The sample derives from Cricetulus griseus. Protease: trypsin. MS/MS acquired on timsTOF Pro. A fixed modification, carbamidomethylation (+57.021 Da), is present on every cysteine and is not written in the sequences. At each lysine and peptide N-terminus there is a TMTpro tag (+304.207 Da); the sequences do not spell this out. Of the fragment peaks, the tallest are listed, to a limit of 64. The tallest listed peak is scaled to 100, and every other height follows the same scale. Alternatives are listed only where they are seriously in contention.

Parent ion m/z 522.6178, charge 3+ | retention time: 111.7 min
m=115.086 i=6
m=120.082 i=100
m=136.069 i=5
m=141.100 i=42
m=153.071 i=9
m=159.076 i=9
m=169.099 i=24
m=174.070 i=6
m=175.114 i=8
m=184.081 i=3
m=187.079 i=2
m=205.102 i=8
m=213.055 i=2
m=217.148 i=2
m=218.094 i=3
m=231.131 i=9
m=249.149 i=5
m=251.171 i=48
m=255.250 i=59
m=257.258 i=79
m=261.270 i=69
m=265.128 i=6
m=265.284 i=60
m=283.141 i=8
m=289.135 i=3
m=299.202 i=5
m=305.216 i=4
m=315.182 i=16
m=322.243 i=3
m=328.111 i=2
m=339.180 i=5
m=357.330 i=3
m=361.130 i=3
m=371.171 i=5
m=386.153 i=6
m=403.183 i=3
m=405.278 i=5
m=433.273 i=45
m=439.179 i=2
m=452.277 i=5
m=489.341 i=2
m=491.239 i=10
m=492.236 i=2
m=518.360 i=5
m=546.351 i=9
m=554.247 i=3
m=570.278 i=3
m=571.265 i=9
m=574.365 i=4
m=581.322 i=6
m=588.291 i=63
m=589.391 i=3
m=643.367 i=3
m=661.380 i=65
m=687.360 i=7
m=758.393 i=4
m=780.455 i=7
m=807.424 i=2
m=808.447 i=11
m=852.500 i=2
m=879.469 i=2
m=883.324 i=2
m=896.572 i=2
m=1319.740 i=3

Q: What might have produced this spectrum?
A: QIDFAVPANMR
Certainty: 0.99

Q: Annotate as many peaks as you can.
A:
120.082 imm(F)
661.380 b3
588.291 y5
433.273 b1
808.447 b4
491.239 y4
546.351 b2
571.265 y5-NH3
283.141 int PAN
687.360 y6
780.455 a4
518.360 a2
405.278 a1
758.393 y7
305.216 tag ion
643.367 b3-H2O
289.135 y2-NH3

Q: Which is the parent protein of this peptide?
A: Persulfide dioxygenase ETHE1, mitochondrial (Ethe1, A0A8C2LC08), residues 236 to 246.